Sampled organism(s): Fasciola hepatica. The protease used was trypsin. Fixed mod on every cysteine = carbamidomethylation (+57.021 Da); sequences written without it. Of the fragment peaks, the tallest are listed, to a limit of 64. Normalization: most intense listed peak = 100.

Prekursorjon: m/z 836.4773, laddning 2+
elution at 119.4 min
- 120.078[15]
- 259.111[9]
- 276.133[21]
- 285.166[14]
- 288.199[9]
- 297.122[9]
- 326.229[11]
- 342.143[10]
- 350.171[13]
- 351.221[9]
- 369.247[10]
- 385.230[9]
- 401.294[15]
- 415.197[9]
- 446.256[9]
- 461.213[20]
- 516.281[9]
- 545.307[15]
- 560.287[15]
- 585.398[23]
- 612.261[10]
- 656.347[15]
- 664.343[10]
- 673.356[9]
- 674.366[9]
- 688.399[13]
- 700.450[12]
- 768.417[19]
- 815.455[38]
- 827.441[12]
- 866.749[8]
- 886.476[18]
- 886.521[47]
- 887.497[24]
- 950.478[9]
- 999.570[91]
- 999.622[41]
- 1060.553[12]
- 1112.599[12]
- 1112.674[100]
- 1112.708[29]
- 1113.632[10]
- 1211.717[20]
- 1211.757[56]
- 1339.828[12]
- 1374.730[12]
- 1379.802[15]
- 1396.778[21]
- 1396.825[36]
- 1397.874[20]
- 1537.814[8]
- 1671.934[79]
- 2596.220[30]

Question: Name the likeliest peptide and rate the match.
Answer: FQGQVILADDLALIR (confidence 99%)

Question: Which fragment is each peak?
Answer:
ion	m/z
y2	288.199
y3	401.294
y5	585.398
y7	815.455
y8	886.476
y9	999.570
y10	1112.674
y11	1211.717
y13	1396.825
b2	276.133
b4	461.213
b5	560.287
b6	673.356
y13-NH3	1379.802
b2-NH3	259.111
b6-NH3	656.347
p	1671.934
imm(F)	120.078